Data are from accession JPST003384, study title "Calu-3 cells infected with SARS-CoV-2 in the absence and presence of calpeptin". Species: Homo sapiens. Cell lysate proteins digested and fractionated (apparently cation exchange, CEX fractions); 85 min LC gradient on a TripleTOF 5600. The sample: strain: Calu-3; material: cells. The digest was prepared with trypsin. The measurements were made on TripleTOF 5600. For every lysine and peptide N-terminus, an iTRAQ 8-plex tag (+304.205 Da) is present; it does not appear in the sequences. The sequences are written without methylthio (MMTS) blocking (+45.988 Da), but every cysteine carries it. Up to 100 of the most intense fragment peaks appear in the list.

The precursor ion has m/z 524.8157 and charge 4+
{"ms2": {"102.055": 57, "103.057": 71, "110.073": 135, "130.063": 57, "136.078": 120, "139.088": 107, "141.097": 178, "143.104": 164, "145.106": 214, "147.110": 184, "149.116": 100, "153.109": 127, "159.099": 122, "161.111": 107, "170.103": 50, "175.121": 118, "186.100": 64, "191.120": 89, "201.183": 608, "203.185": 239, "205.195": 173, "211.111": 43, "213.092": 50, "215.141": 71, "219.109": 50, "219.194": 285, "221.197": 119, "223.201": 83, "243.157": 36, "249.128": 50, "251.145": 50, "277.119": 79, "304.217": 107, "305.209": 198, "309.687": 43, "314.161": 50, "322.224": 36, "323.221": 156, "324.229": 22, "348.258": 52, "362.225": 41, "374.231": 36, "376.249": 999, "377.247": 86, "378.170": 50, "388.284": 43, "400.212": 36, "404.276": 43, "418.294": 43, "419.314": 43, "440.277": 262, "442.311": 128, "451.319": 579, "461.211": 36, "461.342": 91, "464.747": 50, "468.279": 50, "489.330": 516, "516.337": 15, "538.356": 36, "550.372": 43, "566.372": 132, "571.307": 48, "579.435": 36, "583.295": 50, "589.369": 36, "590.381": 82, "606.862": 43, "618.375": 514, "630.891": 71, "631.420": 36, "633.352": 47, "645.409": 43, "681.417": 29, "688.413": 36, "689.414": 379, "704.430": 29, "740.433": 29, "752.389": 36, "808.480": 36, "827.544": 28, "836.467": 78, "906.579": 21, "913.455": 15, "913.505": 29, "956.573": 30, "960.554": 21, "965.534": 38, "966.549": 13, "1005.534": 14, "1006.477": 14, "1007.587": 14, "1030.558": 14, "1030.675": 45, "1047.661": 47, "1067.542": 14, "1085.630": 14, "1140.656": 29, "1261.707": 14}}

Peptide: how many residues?
10 residues in total.

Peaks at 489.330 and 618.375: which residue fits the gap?
The difference is 129.045, which corresponds to glutamate (E), residue mass 129.043.

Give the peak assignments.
{"y_1 +K": 451.319, "y_2^2+ +K": 442.311, "y_3 +F": 1030.675, "y_4^2+ +T": 566.372, "y_5^2+ +E": 630.891, "y_6^2+ +F": 704.430, "b_1 +A": 376.249, "b_2 +L": 489.330, "b_3 +E": 618.375, "b_4 +A": 689.414, "b_5 +F": 836.467, "b_6 +E": 965.534, "a_1": 348.258, "a_2": 461.342, "a_3": 590.381, "a_5": 808.480, "TFK internal": 681.417, "Imm-E": 102.055}

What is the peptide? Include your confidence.
ALEAFETFKK
Assignment confidence: almost certain
Alternatives: nothing close

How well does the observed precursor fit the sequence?
Taking 524.8184 as the calculated m/z, the error equals -5.2 ppm.

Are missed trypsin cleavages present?
Yes, 1: after K9.